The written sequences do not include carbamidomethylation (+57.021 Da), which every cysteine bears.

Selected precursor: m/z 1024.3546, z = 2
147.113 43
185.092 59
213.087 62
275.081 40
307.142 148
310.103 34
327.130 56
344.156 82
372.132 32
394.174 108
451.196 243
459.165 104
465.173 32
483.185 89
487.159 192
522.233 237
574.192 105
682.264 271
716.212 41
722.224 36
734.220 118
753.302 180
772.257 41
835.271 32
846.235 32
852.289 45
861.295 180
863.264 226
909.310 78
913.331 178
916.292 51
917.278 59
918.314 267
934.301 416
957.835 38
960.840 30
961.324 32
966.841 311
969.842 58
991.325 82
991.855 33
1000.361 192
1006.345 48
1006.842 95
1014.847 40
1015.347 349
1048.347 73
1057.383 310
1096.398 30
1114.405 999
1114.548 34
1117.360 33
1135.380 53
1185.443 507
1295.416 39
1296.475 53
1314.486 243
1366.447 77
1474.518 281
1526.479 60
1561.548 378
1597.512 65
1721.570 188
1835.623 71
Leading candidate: DPNCSCEAGGSCACAGSCK (0.99)
Mods: only the fixed ones
Calculated mass: 2046.6958 Da
Matched intensity: 93%
Cleavages seen: 18 of 18
Observed mass: 2046.695 Da
Stretches of unproven order: none
Assigned peaks:
147.113 43 y1
185.092 59 a2
213.087 62 b2
275.081 40 internal NC
307.142 148 y2
310.103 34 b3-NH3
327.130 56 b3
344.156 82 ?
372.132 32 internal PNC
394.174 108 y3
451.196 243 y4
459.165 104 a4
465.173 32 ?
483.185 89 ?
487.159 192 b4
522.233 237 y5
574.192 105 b5
682.264 271 y6
716.212 41 b6-H2O
722.224 36 ?
734.220 118 b6
753.302 180 y7
772.257 41 ?
835.271 32 a7
846.235 32 b7-NH3
852.289 45 y16-H2O(2+)
861.295 180 y16(2+)
863.264 226 b7
909.310 78 y17-H2O(2+)
913.331 178 y8
916.292 51 b8-H2O
917.278 59 b8-NH3
918.314 267 y17(2+)
934.301 416 b8
957.835 38 y18-H2O(2+)
960.840 30 ?
961.324 32 ?
966.841 311 y18(2+)
969.842 58 ?
991.325 82 b9
991.855 33 ?
1000.361 192 y9
1006.345 48 ?
1006.842 95 ?
1014.847 40 ?
1015.347 349 precursor-H2O(2+)
1048.347 73 b10
1057.383 310 y10
1096.398 30 y11-H2O
1114.405 999 y11
1114.548 34 ?
1117.360 33 b11-H2O
1135.380 53 b11
1185.443 507 y12
1295.416 39 b12
1296.475 53 y13-H2O
1314.486 243 y13
1366.447 77 b13
1474.518 281 y14
1526.479 60 b14
1561.548 378 y15
1597.512 65 b15
1721.570 188 y16
1835.623 71 y17

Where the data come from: Recorded for this sample: run type: standard. Precursors were fragmented using HCD. These are synthetic peptides, not a digest.